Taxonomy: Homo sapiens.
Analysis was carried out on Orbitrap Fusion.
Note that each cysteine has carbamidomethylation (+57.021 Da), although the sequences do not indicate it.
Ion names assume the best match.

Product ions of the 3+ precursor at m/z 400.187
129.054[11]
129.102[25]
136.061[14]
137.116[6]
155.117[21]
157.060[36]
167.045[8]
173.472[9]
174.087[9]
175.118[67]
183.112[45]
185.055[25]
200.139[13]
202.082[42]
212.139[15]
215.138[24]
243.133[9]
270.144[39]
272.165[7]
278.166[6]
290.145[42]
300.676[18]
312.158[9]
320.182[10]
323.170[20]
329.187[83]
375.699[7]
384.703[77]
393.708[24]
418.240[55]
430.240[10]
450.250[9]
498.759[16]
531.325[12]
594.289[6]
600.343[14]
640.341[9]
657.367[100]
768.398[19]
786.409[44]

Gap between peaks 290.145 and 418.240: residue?
Peak-to-peak difference 128.095; matches lysine (K), residue mass 128.095.

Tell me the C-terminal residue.
R, that is, arginine.

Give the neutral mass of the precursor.
Computed: 1197.539 Da. Method: (m/z − 1.00728) × 3.

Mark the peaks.
175.118 -> y1 | 290.145 -> y2 | 418.240 -> y3 | 531.325 -> y4 | 202.082 -> b2 | 600.343 -> y5-H3PO4 | 300.676 -> y5-H3PO4++ | 657.367 -> y6-H3PO4 | 329.187 -> y6-H3PO4++ | 786.409 -> y7-H3PO4 | 393.708 -> y7-H3PO4++ | 450.250 -> y8-H3PO4++ | 185.055 -> b2-NH3 | 174.087 -> a2 | 215.138 -> internal LE-CO | 243.133 -> internal LE

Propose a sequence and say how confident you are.
SNLEGS[+79.9663]LKDR 0.99